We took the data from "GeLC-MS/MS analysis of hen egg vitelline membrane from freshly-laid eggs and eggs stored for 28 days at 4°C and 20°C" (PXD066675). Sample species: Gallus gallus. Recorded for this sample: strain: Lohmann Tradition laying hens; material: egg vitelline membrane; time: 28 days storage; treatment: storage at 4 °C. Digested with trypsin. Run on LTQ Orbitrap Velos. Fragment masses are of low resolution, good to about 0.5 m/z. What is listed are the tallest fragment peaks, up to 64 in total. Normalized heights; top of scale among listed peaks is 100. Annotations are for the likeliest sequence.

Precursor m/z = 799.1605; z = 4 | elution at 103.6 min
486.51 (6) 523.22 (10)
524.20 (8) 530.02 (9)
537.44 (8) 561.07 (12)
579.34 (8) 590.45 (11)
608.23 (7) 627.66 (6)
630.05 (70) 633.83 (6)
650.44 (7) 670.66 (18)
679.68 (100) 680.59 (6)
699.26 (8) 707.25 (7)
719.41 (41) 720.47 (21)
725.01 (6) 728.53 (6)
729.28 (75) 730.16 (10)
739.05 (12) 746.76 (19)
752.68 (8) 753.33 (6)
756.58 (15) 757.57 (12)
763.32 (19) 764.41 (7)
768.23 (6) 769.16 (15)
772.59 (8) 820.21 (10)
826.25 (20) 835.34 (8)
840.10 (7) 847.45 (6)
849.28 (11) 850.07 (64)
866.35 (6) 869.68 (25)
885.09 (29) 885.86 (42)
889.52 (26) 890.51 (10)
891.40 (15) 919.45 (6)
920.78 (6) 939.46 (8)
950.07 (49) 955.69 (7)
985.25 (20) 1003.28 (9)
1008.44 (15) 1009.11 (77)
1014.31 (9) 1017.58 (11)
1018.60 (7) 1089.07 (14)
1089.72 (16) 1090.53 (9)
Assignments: 537.44 is y5; 650.44 is y6 +L; 530.02 is y9^2+ +HRD; 579.34 is y10^2+ +V; 630.05 is y11^2+ +T; 679.68 is y12^2+ +V; 729.28 is y13^2+ +V; 885.09 is y16^2+ +AQL; 1089.07 is y19^2+ +C[Trioxidation]QE; 891.40 is y24^3+; 523.22 is b6; 719.41 is b8 +PV; 889.52 is b10 +AV; 1017.58 is b11 +Q; 869.68 is b17^2+; 720.47 is b8 isotope; 890.51 is b10 isotope; 1018.60 is b11 isotope
Best candidate: AVAGSHPVAVQC[Trioxidation]QEAQLVVTVHRDLFGTGR
Chance of being right: 85%
Modifications: trioxidation on C12; Molecular formula: C136H221N43O44S; Theoretical neutral mass: 3192.6098 Da; Mass error: +1.0 ppm; Matched intensity: 43%; From protein: Zona pellucida sperm-binding protein 3 (ZP3, P79762); Protein positions: 47-76; Organism: Gallus gallus; Neutral mass: 3192.613 Da; Stretches of unproven order: A1-H6, P7-V8, A9-V10, C12-E14, A15-L17, H22-D24, F26-R30